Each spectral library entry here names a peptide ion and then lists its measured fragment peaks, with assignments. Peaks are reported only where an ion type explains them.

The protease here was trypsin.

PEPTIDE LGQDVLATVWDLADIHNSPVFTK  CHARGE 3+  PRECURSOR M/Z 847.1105
101.070=31 imm. Q
110.071=14 imm. H
120.080=91 imm. F
147.112=21 y1+
159.091=24 imm. W
171.113=7 b2+
248.163=20 y2+
299.172=16 b3+
301.113=31 GQD internal
328.188=21 DVL internal
343.161=16 QDV internal
395.226=22 y3+
414.198=46 b4+
513.267=17 b5+
591.353=27 y5+
678.378=20 y6+
792.426=32 y7+
929.486=55 y8+
948.477=14 y17-H2O++
1042.558=35 y9+
1157.592=48 y10+
1228.616=100 y11+
1341.715=18 y12+
1456.745=47 y13+
1642.821=78 y14+
1741.897=36 y15+
1842.939=41 y16+
1913.976=60 y17+
2027.070=40 y18+
Confidence in the match: confident, 99%

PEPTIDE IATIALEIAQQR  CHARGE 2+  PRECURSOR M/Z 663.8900
157.133=11 a2+
187.144=16 TI-CO internal
197.129=3 TI-H2O internal
215.138=10 TI internal
268.166=28 b3-H2O+
286.174=28 b3+
298.213=3 IAL internal
303.177=4 y2+
371.267=3 a4+
381.251=6 b4-H2O+
399.261=3 b4+
431.237=9 y3+
452.287=7 b5-H2O+
470.297=4 b5+
502.275=18 y4+
615.357=31 y5+
744.400=52 y6+
857.484=62 y7+
928.522=100 y8+
1041.607=21 y9+
1142.651=20 y10+
1213.687=6 y11+
Confidence in the match: confident, 99%

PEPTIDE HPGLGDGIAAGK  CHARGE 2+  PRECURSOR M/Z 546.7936
110.071=62 imm. H
186.123=100 y2-H2O+
204.133=13 y2+
217.106=6 b2-H2O+
235.119=27 b2+
346.210=6 y4+
634.298=6 b7+
688.359=7 y8+
729.366=11 b8-H2O+
747.374=8 b8+
800.414=12 b9-H2O+
818.414=6 b9+
858.464=20 y10+
871.438=6 b10-H2O+
955.520=16 y11+
Confidence in the match: confident, 99%

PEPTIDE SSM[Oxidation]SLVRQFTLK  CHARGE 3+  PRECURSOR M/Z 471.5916
120.081=53 imm. F
260.197=22 y2+
361.245=7 y3+
663.365=19 y11++
792.467=10 y6+
891.544=21 y7+
1004.620=16 y8+
1091.659=100 y9+
1174.696=63 y10-CH4SO+
1238.693=51 y10+
1261.724=38 y11-CH4SO+
Confidence in the match: confident, 99%

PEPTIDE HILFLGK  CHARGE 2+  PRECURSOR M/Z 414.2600
110.071=48 imm. H
120.080=11 imm. F
129.102=100 y1-H2O+
147.112=16 y1+
186.123=7 y2-H2O+
204.134=19 y2+
223.155=32 a2+
251.150=18 b2+
317.218=10 y3+
346.222=8 b3-H2O+
364.235=10 b3+
374.246=4 ILF internal
464.289=6 y4+
511.304=14 b4+
577.372=13 y5+
681.407=2 b6+
690.454=10 y6+
Confidence in the match: confident, 99%